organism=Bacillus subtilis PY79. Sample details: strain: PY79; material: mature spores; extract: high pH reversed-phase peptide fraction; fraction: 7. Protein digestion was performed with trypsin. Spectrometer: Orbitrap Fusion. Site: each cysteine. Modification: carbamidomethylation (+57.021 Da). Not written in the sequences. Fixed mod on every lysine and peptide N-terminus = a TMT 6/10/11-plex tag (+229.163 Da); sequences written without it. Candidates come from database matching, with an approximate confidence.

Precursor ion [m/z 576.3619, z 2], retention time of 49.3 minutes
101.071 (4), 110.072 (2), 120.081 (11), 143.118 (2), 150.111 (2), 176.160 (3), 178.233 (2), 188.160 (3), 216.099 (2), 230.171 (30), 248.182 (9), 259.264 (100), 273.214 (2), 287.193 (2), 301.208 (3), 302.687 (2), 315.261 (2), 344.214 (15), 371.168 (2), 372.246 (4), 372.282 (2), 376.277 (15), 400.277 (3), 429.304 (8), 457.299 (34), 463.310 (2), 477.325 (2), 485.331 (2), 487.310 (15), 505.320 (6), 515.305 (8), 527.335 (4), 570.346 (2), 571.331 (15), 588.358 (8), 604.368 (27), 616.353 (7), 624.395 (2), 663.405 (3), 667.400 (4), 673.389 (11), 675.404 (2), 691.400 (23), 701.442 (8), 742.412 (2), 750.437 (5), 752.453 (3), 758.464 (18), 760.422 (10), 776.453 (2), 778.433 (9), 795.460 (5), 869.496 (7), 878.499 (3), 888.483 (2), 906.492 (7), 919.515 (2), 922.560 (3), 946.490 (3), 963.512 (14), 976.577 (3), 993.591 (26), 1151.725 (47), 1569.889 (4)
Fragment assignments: {"y1": 376.277, "y2": 463.310, "y4": 667.400, "b1": 301.208, "b2": 372.246, "b3": 485.331, "b6": 776.453, "a1": 273.214, "parent": 1151.725, "F immonium": 120.081, "cleaved tag": 230.171}
Assignment: AAIGFSK
Certainty: 90%
PTMs: only the fixed ones; Calculated mass: 1150.7116 Da; Backbone bonds with an ion: 5 of 6; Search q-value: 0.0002; Protein match: Glycine--tRNA ligase beta subunit (glyS, P54381); Position in protein: 90-96; Precursor neutral mass: 1150.709 Da